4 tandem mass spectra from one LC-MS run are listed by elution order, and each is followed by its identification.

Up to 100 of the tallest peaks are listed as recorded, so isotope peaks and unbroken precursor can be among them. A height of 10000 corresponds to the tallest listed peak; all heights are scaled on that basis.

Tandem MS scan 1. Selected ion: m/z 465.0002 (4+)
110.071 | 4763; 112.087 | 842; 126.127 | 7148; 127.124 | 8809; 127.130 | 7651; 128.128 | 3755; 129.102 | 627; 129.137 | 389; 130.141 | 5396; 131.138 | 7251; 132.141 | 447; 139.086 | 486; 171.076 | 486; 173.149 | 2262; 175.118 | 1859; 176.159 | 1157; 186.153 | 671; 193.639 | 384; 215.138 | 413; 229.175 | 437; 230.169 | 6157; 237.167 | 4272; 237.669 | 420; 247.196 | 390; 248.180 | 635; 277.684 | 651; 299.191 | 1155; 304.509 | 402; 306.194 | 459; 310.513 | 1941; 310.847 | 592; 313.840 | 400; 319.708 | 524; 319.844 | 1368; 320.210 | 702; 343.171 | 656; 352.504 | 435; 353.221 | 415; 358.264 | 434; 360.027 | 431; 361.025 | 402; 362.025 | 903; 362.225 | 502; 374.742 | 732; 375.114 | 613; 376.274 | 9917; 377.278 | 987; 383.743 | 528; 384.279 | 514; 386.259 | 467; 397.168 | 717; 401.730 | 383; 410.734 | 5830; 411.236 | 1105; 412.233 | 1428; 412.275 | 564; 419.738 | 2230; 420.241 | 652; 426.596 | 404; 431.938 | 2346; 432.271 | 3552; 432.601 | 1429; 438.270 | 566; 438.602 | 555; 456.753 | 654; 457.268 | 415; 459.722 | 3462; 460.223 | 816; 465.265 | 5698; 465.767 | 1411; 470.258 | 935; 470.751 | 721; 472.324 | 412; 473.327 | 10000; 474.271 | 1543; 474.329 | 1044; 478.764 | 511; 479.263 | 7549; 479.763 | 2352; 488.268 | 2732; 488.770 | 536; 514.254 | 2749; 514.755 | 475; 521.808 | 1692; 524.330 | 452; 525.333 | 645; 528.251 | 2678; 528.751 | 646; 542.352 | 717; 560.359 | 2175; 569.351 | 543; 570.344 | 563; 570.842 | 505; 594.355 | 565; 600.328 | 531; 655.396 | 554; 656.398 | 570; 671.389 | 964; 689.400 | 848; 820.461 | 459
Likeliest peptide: (+229.16)-S(+79.97)IHRDHIESPK(+229.16) (0.99)
Explained peaks:
473.327	y2
376.274	y1
127.124	reporter ion
127.130	reporter ion
479.263	b6-98^2+
131.138	reporter ion
126.127	reporter ion
230.169	intact tag
410.734	b5-98^2+
130.141	reporter ion
110.071	immonium H
237.167	y2^2+
128.128	reporter ion
459.722	b5^2+
528.251	b6^2+
479.763	b6-98^2+ iso1
560.359	y3
411.236	b5-98^2+ iso1
474.329	y2 iso1
377.278	y1 iso1
671.389	y4-18
689.400	y4
112.087	immonium R-17
460.223	b5^2+ iso1
542.352	y3-18
397.168	b1
528.751	b6^2+ iso1
412.275	b2-98
600.328	b8-98^2+
820.461	b5-98
132.141	reporter ion iso1
352.504	b6^3+
358.264	y1-18
237.669	y2^2+ iso1
353.221	b4-98^2+
129.137	reporter ion

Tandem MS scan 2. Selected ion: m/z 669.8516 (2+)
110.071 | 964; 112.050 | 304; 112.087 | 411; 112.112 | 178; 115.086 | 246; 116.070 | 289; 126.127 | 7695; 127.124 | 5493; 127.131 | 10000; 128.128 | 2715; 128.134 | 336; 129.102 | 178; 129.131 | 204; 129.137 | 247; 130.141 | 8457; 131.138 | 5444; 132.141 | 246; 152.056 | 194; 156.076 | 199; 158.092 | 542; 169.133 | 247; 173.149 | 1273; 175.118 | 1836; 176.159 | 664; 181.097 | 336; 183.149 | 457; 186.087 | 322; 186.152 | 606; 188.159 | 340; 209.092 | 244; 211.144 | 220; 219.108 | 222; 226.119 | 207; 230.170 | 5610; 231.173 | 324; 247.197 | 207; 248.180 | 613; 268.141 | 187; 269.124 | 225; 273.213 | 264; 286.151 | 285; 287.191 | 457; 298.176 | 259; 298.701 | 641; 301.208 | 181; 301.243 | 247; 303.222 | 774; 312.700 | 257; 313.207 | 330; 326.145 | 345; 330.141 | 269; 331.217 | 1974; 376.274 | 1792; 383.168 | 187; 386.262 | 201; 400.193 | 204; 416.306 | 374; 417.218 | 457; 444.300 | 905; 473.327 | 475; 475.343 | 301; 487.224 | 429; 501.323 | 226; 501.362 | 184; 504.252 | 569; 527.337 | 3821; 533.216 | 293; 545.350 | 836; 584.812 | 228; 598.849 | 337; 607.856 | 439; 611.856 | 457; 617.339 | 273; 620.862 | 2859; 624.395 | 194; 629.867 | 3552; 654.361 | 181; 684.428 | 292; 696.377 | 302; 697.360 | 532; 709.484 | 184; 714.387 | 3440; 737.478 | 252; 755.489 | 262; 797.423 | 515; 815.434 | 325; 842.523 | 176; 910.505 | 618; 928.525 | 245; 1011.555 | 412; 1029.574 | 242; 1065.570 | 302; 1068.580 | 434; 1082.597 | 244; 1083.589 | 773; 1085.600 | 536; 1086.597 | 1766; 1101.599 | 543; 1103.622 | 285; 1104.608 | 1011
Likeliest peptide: (+229.16)-TLT(+79.97)PISGGQR (0.99)
Explained peaks:
127.131	reporter ion
130.141	reporter ion
126.127	reporter ion
230.170	intact tag
127.124	reporter ion
131.138	reporter ion
527.337	b3-98
714.387	y7
620.862	precursor-98^2+
128.128	reporter ion
331.217	b1
175.118	y1
444.300	b2
303.222	a1
910.505	y9-98
504.252	y5
158.092	y1-17
697.360	y7-17
797.423	y8-98
417.218	y4
487.224	y5-17
112.087	immonium R-17
416.306	a2
128.134	reporter ion
231.173	intact tag iso1
696.377	y7-18
286.151	y2-17
617.339	y6
330.141	SGGQ internal
298.176	PIS internal
737.478	b5-98
129.137	reporter ion
132.141	reporter ion iso1
400.193	y4-17
129.131	reporter ion
624.395	b4-98

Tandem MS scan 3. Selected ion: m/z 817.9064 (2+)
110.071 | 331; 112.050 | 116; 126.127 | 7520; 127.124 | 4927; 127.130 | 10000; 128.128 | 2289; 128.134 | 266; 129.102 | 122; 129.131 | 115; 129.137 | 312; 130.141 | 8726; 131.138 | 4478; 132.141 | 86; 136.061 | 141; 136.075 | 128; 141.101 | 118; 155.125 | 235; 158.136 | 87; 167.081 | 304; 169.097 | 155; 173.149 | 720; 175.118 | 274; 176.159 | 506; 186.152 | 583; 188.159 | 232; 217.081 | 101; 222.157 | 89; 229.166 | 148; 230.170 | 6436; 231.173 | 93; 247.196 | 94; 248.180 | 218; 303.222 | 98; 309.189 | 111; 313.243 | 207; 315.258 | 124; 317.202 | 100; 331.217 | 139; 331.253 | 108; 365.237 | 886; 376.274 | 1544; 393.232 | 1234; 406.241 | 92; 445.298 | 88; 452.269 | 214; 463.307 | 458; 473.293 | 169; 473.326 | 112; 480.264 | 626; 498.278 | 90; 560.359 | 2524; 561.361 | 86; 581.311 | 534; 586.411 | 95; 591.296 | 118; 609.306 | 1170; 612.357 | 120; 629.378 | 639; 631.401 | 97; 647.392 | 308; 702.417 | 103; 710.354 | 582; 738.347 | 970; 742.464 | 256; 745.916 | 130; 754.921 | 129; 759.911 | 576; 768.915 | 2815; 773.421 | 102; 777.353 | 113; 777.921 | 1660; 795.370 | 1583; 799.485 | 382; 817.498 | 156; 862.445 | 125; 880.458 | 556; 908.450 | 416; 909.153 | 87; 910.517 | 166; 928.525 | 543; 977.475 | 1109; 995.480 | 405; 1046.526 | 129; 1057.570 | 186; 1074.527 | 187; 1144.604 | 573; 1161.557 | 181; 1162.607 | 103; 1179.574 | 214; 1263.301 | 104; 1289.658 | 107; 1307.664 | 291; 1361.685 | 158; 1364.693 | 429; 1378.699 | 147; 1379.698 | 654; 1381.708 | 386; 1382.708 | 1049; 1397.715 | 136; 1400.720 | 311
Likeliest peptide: (+229.16)-YSEEGLS(+79.97)PSK(+229.16) (0.99)
Explained peaks:
127.130	reporter ion
130.141	reporter ion
126.127	reporter ion
230.170	intact tag
127.124	reporter ion
131.138	reporter ion
768.915	precursor-98^2+
560.359	y3
128.128	reporter ion
795.370	b5
376.274	y1
393.232	b1
609.306	b3
977.475	b7-98
738.347	b4
365.237	a1
629.378	y4-98
480.264	b2
710.354	a4
1144.604	y9-98
880.458	a6
928.525	y7-98
581.311	a3
463.307	y2
908.450	b6
799.485	y6-98
129.137	reporter ion
128.134	reporter ion
742.464	y5-98
452.269	a2
1074.527	b8-98
1057.570	y8-98
1161.557	b9-98
136.075	immonium Y
591.296	b3-18
129.131	reporter ion
777.353	b5-18
217.081	SE internal
231.173	intact tag iso1
445.298	y2-18
132.141	reporter ion iso1
561.361	y3 iso1

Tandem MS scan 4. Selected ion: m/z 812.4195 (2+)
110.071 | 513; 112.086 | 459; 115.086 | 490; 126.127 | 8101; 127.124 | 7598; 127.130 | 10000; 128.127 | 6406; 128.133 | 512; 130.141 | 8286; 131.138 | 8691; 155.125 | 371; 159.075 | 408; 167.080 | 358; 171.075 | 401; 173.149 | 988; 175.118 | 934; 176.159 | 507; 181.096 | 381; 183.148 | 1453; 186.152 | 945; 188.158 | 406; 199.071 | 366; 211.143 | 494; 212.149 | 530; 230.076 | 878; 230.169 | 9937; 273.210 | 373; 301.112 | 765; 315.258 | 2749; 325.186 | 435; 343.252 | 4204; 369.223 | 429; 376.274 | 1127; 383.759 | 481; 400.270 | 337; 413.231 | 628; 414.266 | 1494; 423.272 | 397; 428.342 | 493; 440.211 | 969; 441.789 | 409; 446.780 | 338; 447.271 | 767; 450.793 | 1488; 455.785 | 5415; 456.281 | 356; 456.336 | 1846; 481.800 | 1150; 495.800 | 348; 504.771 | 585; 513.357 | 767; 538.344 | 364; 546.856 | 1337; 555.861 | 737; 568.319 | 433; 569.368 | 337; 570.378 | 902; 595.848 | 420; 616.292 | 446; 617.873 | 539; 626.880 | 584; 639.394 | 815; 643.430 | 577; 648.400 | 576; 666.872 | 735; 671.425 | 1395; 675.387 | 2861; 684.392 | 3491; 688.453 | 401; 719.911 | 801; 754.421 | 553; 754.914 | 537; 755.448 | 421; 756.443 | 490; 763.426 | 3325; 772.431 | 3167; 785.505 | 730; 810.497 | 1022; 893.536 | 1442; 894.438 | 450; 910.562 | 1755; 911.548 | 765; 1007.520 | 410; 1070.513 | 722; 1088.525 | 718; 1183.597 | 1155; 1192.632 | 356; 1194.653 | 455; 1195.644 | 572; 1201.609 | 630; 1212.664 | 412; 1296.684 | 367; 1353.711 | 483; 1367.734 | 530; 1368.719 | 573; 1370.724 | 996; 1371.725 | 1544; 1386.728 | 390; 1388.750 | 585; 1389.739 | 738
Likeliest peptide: (+229.16)-LLGGTRT(+79.97)PINDAS (0.99)
Explained peaks:
127.130	reporter ion
230.169	intact tag
131.138	reporter ion
130.141	reporter ion
126.127	reporter ion
127.124	reporter ion
128.127	reporter ion
455.785	b7-98^2+
343.252	b1
763.426	precursor-98^2+
675.387	b11-98^2+
315.258	a1
456.336	b2
910.562	b7-98
414.266	b6^2+
671.425	b5
1183.597	y12-98
810.497	b6-17
440.211	PIND internal
570.378	b4
513.357	b3
301.112	NDA internal
1070.513	y11-98
504.771	b7^2+
643.430	a5
617.873	b10-98^2+
128.133	reporter ion
428.342	a2
112.086	immonium R-17
616.292	y6
325.186	PIN internal
159.075	y2-18

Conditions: The sample is from Homo sapiens. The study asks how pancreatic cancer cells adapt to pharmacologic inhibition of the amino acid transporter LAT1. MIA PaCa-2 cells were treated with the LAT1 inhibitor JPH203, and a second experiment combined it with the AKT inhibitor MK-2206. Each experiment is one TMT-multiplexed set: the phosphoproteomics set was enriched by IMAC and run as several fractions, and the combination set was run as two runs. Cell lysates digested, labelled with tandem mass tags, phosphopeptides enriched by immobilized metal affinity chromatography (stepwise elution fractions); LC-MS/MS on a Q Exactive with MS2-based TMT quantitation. enzyme=trypsin. The mass spectrometer was Q Exactive.